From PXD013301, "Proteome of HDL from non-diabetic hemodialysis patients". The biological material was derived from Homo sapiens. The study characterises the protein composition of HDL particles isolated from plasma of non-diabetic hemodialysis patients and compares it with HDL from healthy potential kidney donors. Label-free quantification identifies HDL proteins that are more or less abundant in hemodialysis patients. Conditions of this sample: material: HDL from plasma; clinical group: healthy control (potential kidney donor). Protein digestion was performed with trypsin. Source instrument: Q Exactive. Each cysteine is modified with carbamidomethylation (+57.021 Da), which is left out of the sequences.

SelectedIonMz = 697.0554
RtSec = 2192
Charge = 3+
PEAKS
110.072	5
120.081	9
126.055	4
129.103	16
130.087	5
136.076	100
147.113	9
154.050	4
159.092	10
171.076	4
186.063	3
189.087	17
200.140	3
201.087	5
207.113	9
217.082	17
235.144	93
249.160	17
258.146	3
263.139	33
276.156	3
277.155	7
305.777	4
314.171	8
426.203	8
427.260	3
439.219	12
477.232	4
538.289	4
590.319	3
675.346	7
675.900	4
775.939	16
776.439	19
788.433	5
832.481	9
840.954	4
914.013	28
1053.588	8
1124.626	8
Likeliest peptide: YVYIAELLAHKIHVYEK
Reliability: firm
Alternatives: none
Mods: none; Calculated mass: 2088.1408 Da; Error: +1.7 ppm; Explained intensity: 82%; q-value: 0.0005; Source protein: Serum paraoxonase/arylesterase 1 (PON1, P27169); Residues: 234-250; Precursor neutral mass: 2088.144 Da
Labelled peaks: 110.07: H immonium, 129.10: y1-H2O, 130.09: y1-NH3, 136.08: Y immonium, 147.11: y1, 201.09: int(AE), 235.14: a2, 249.16: int(YI-CO), 258.15: y2-H2O, 263.14: b2, 276.16: y2, 277.16: int(YI), 314.17: int(IAE), 426.20: b3, 439.22: y3, 477.23: int(YIAE), 538.29: y4, 675.35: y5, 675.90: y11 2+, 775.94: y13 2+, 776.44: b13 2+, 788.43: y6, 832.48: y14 2+, 914.01: y15 2+, 1053.59: y8, 1124.63: y9